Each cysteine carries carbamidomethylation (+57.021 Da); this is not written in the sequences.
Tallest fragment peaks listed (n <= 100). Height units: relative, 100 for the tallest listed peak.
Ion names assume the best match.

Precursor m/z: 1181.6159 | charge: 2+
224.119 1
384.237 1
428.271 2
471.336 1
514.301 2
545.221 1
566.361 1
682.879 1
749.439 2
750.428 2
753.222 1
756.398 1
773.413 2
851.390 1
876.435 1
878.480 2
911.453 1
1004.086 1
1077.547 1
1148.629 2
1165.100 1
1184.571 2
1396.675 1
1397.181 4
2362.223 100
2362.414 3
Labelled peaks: [(773.413, "y7"), (911.453, "y16++"), (749.439, "b8"), (878.480, "b9 +E"), (756.398, "y7-NH3"), (2362.223, "parent")]
Match: SLAGVIAHEISHSWTGNLVTNR
Confidence in the match: 60%
Alternative assignments: n/a

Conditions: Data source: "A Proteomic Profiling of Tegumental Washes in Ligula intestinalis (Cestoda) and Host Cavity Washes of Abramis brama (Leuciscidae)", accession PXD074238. Sample conditions: extract: PBS wash with protease inhibitors. The protease here was trypsin. MS/MS acquired on timsTOF Pro.